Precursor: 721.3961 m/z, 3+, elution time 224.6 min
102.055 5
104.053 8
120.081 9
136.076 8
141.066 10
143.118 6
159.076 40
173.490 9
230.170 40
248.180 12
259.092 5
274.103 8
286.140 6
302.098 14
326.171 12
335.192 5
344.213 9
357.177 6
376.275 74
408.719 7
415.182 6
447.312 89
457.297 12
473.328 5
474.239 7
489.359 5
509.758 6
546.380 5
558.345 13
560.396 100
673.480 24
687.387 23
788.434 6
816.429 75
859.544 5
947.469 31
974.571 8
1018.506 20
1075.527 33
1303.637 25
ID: [TMT6plex]-NLTEEMAGLDE[Carbamidomethyl]IIAK[TMT6plex]
Assignment confidence: 90%
Next best: none
Elemental formula: C88[13C]8H162N20[15N]2O31S
Share of listed intensity explained: 82%
Cleavages seen: 14 of 14
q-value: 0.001
Neutral mass: 2161.166 Da
Order not shown by the fragments: none
Interpreted peaks:
* 376.275 = y1
* 447.312 = y2
* 560.396 = y3
* 673.480 = y4
* 859.544 = y5
* 974.571 = y6
* 344.213 = b1
* 457.297 = b2
* 558.345 = b3
* 687.387 = b4
* 816.429 = b5
* 947.469 = b6
* 1018.506 = b7
* 1075.527 = b8
* 1303.637 = b10
* 788.434 = a5
* 259.092 = EE internal
* 274.103 = DE[Carbamidomethyl]-28 internal
* 286.140 = GLD internal
* 302.098 = DE[Carbamidomethyl] internal
* 357.177 = AGLD internal
* 415.182 = LDE[Carbamidomethyl] internal
* 102.055 = immonium E
* 104.053 = immonium M
* 230.170 = whole tag

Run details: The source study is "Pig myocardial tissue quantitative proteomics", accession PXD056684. The material is from Sus scrofa domesticus. The sample: strain: Large White; material: myocardial tissue. Peptides were generated by digestion with trypsin. MS2 spectra: HCD, acquired on Orbitrap Fusion.